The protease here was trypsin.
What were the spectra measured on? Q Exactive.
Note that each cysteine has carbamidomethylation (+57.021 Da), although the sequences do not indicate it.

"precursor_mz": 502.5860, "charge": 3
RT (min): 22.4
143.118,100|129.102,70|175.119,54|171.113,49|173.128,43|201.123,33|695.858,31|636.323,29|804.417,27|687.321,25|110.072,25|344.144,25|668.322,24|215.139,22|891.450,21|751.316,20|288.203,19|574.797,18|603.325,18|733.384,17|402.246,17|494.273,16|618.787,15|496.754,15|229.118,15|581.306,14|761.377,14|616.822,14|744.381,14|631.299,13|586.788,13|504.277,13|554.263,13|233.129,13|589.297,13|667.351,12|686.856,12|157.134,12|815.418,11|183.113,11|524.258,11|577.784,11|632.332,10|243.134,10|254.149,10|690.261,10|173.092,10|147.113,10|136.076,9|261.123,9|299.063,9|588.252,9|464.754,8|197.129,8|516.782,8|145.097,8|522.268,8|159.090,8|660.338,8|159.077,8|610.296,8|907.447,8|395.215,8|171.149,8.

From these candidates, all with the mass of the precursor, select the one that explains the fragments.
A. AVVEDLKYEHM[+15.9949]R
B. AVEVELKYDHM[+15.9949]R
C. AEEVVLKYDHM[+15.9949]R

A fits best. How many b and y ions match? 8 for A, 4 for B and 1 for C.

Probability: 99%
Peak assignments:
143.12	a2
175.12	y1
171.11	b2
636.32	y10-CH4SO^2+
687.32	y5-CH4SO
110.07	immonium H
344.14	internal VED
668.32	y10^2+
751.32	y5
618.79	y9^2+
496.75	y7^2+
586.79	y9-CH4SO^2+
554.26	y8^2+
815.42	y6-CH4SO
524.26	y4-CH4SO
136.08	immonium Y
588.25	y4
464.75	y7-CH4SO^2+
522.27	y8-CH4SO^2+
395.22	y3-CH4SO
Likely interfering peptide: LSATQSLER (2+, m/z 502.77): b2 201.12, y4 504.28, y5 632.33, y6 733.38, y7 804.42, y8 891.45